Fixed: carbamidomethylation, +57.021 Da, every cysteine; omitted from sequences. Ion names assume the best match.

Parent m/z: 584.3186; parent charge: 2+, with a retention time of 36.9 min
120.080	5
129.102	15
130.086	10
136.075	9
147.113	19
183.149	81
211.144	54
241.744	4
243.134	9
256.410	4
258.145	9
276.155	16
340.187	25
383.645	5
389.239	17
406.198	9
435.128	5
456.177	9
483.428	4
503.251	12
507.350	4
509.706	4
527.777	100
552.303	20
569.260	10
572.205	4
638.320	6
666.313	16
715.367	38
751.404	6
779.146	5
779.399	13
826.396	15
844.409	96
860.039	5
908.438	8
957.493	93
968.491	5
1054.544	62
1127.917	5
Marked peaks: {"y1-H2O+": 129.10, "y1-NH3+": 130.09, "immonium Y": 136.08, "y1+": 147.11, "a2+": 183.15, "b2+": 211.14, "internal LE": 243.13, "y2-H2O+": 258.15, "y2+": 276.16, "internal PLE": 340.19, "y3+": 389.24, "internal LEY": 406.20, "internal EYY": 456.18, "internal PLEY": 503.25, "y8++": 527.78, "y4+": 552.30, "internal LEYY": 569.26, "internal PLEYY": 666.31, "y5+": 715.37, "a6+": 751.40, "b6+": 779.40, "y6-H2O+": 826.40, "y6+": 844.41, "y7+": 957.49, "y8+": 1054.54}
Best match: IPLEYYLEK [0.99]
Chemical formula: C57H86N10O16; Calculated mass: 1166.6223 Da; Error: +0.3 ppm; From protein: Aminopeptidase N (Fjoh_2928, A5FFR3); Protein positions: 206-214; Taxon: Flavobacterium johnsoniae

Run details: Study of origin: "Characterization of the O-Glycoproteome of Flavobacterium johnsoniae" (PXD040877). Origin (species): Flavobacterium johnsoniae UW101. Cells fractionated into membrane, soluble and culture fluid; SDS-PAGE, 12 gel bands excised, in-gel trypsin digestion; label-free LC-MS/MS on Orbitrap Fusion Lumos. Sample details: strain: UW101; extract: SDS-PAGE gel bands, trypsin digest. The protease used was trypsin. Instrument for these spectra: Orbitrap Fusion Lumos.